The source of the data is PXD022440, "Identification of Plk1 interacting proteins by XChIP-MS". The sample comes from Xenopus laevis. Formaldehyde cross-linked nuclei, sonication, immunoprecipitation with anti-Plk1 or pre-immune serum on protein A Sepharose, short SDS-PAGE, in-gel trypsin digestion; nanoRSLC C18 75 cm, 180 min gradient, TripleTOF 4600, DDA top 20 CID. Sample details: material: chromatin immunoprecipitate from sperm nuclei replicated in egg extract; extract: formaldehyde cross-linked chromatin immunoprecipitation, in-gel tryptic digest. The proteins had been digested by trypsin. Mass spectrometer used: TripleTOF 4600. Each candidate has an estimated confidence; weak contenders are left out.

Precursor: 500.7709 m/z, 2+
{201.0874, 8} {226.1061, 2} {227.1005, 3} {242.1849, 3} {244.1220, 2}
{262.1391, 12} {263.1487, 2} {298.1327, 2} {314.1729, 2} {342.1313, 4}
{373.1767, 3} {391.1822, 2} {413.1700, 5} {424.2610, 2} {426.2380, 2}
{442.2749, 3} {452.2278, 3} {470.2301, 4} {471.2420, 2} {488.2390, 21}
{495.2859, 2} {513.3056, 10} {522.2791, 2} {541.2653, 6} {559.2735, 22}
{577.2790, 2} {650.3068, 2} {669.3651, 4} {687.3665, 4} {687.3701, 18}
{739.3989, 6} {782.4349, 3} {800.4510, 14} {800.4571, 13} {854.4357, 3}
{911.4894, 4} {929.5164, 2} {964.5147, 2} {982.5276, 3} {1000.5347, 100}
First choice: AEIKAPEDK, probability 99%
Modifications: none
Chemical formula: C43H73N11O16
Calculated mass: 999.5237 Da
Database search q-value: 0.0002
Labelled peaks:
y2	262.1391
y3	391.1822
y4	488.2390
y5	559.2735
y6	687.3665
y7	800.4510
b2	201.0874
b3	314.1729
b5	513.3056
b7	739.3989
b8	854.4357
y3-H2O	373.1767
y4-H2O	470.2301
y5-H2O	541.2653
y6-H2O	669.3651
y7-H2O	782.4349
y8-H2O	911.4894
b4-H2O	424.2610
b5-H2O	495.2859
prec	1000.5347
internal IK	242.1849
internal PED	342.1313
internal APED	413.1700
internal KAPE	426.2380